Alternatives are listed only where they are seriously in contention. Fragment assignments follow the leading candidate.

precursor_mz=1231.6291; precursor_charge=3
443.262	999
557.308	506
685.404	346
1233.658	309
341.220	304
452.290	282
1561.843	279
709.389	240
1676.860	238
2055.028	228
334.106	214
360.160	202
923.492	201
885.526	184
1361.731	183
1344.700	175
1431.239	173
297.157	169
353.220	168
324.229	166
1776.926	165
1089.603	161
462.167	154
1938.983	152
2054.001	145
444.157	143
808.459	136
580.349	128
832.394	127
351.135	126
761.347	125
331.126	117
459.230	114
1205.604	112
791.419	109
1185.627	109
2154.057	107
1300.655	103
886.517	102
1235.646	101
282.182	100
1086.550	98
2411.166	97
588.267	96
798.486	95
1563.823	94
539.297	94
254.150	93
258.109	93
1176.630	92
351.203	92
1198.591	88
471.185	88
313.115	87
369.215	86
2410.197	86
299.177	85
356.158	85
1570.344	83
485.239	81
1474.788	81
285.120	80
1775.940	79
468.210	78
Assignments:
y4	443.262
y5	557.308
y6	685.404
y7	798.486
y8	885.526
y10	1089.603
y11	1176.630
y12	1233.658
y13	1361.731
y14	1474.788
y15	1561.843
y16	1676.860
y17	1775.940
y18	1938.983
y19	2054.001
y23	2410.197
y23(2+)	1205.604
y27(2+)	1431.239
b4	459.230
b7	761.347
b8	832.394
y13-NH3	1344.700
internal GAE	258.109
internal APL	282.182
internal PQA	297.157
internal DSQ-H2O	313.115
internal PLL	324.229
internal DSQ	331.126
internal MDS	334.106
internal IMD	360.160
internal SAPL	369.215
internal PLLQ	452.290
internal MDSQ	462.167
internal PLLQGA	580.349
Proposed sequence: VIMDSQSAPLLQGAEVDYVDSLQGSGFSIKNPQAK (almost certain, 99%)
Chemical formula: C161H258N42O55S
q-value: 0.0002
Protein's organism: Nitrospira moscoviensis
Precursor neutral mass: 3691.865 Da

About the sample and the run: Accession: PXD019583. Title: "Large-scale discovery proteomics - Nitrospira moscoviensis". Organism: Nitrospira moscoviensis. Proteolysis was carried out with trypsin. Recorded on Q Exactive.